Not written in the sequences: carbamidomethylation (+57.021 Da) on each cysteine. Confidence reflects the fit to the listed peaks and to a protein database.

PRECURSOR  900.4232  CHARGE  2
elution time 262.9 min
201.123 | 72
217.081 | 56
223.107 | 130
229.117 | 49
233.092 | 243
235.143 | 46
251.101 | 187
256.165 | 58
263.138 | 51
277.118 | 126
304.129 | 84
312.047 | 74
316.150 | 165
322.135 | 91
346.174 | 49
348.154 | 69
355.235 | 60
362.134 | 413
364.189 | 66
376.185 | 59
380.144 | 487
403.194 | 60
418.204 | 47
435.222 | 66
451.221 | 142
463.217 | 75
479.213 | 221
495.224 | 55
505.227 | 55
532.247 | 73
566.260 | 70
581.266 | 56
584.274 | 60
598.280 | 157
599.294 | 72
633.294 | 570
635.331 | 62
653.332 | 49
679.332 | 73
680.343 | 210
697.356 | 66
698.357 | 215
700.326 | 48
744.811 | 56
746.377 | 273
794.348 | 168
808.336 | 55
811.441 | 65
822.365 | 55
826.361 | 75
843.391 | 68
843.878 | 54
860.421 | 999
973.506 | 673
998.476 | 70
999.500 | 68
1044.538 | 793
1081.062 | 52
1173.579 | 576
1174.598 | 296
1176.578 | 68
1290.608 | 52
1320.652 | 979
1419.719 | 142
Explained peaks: 201.123 is internal-EV-CO; 217.081 is internal-SE; 223.107 is a2; 229.117 is internal-EV; 233.092 is b2-H2O; 251.101 is b2; 277.118 is internal-FE; 316.150 is internal-SEV; 348.154 is internal-FEA; 362.134 is b3-H2O; 376.185 is internal-EVF; 380.144 is b3; 418.204 is y3; 451.221 is a4; 463.217 is internal-SEVF; 479.213 is b4; 505.227 is internal-EVFE; 532.247 is y4; 633.294 is y5; 746.377 is y6; 826.361 is b7; 843.391 is y7-NH3; 860.421 is y7; 973.506 is y8; 1044.538 is y9; 1173.579 is y10; 1320.652 is y11; 1419.719 is y12
What it could be:
1. YSEVFEAINITNNER as its M+1 isotope, probability 90%
Mods: none | Elemental formula: C78H119N21O28 | Monoisotopic mass: 1797.8533 Da | Backbone bonds with an ion: 11 of 14 | From protein: Casein kinase II subunit alpha' (CSNK2A2, P19784) | Residues whose order the peaks leave open: Y1-S2, N13-R15

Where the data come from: Species sampled: Homo sapiens. Experimental condition: material: cell lysate tryptic digest; method: 1D RP UHPLC-MS/MS, 600 min gradient. Cleaved with trypsin. Fragmentation = HCD.